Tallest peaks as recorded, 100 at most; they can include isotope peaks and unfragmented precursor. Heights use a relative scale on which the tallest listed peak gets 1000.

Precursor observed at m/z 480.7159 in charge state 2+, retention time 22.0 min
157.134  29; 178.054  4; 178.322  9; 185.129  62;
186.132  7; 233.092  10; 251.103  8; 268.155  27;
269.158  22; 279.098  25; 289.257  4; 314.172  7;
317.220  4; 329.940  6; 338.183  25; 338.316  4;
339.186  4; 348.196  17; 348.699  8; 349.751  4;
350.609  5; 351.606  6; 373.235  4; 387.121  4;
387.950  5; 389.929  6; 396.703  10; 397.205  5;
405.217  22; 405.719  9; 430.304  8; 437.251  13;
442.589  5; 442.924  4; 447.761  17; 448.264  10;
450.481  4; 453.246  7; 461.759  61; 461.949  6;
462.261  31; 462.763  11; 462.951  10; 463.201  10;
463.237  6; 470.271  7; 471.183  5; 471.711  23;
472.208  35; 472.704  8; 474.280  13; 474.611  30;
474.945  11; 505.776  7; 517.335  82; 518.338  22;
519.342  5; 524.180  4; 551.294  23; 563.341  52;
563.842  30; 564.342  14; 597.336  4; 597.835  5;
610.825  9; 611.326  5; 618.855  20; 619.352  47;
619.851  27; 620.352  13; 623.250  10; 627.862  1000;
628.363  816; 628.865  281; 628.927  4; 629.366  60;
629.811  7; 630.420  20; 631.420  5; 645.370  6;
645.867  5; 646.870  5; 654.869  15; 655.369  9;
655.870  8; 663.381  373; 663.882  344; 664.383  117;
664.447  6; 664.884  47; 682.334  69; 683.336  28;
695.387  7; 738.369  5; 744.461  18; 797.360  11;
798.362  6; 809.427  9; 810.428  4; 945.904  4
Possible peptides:
#1 YDMNVYR: high
Modified residues: none | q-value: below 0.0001
Peak assignments: 251.103 (a2), 279.098 (b2), 338.183 (y2), 339.186 (y2 13C), 437.251 (y3), 471.711 (p-H2O²⁺), 472.208 (p-NH3²⁺), 524.180 (b4), 551.294 (y4), 623.250 (b5), 682.334 (y5), 683.336 (y5 13C), 797.360 (y6), 798.362 (y6 13C)

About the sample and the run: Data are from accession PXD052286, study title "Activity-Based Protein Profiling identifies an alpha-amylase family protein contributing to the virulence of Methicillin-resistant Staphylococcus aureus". Species sampled: Staphylococcus aureus. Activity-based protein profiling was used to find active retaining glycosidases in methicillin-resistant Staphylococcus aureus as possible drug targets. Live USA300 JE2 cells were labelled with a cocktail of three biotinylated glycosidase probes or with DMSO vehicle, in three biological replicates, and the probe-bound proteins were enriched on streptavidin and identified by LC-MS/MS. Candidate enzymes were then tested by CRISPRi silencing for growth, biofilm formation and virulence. Recorded for this sample: strain: USA300 JE2; material: cells; medium: tryptic soy agar with 100 mM MgCl2; time: 24 h growth; extract: streptavidin enrichment of probe-labelled proteins. Digestion of the proteins employed trypsin. Mass spectrometer: LTQ Orbitrap. Fragmentation method: CID.